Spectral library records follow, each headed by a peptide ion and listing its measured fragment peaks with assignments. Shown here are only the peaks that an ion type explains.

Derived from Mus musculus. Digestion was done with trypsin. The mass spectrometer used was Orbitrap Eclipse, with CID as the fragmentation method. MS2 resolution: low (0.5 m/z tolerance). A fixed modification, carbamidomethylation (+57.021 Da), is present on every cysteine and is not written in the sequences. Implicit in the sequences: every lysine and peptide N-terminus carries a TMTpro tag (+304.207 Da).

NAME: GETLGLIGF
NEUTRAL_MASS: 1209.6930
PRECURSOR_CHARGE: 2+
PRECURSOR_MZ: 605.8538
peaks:
336.21/21 [y3+]
596.89/30 [prec-H2O++]
705.45/10 [b4+]
762.54/13 [b5+]
875.60/100 [b6+]
876.48/8 [b6+ isotope]
988.71/7 [b7+]
How sure: confident